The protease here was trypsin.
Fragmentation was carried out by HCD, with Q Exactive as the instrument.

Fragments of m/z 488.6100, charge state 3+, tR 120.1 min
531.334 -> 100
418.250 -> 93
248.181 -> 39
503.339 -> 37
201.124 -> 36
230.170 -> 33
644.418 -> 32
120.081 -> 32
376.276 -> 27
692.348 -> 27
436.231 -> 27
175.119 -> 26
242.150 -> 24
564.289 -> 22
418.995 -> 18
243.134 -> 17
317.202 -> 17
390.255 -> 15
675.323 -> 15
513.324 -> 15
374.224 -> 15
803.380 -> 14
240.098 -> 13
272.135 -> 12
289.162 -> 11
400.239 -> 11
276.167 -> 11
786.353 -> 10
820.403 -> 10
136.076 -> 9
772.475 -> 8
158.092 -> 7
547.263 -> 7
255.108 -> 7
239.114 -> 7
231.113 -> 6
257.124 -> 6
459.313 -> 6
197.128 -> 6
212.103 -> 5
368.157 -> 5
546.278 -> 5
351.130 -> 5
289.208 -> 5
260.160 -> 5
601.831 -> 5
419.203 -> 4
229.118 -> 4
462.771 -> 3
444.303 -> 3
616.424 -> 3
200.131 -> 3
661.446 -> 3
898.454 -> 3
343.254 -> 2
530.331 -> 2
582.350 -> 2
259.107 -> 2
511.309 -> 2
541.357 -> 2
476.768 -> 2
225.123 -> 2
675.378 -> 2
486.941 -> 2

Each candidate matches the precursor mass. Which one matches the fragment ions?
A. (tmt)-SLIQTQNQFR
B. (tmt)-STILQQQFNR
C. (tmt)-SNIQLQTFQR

Answer: B, (tmt)-STILQQQFNR. For the b and y ions, the match counts are 5 for A, 11 for B and 2 for C.

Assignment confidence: high
Peak labels: b3 (531.334); b2 (418.250); a3 (503.339); cleaved tag (230.170); b4 (644.418); imm(F) (120.081); y5 (692.348); y3 (436.231); y1 (175.119); int(LQ) (242.150); y4 (564.289); b1 (317.202); a2 (390.255); y5-NH3 (675.323); b3-H2O (513.324); y6-NH3 (803.380); y2-NH3 (272.135); y2 (289.162); b2-H2O (400.239); y6 (820.403); b5 (772.475); y1-NH3 (158.092); y4-NH3 (547.263); int(QQ) (257.124); y4-H2O (546.278); a1 (289.208); y3-NH3 (419.203); a4 (616.424)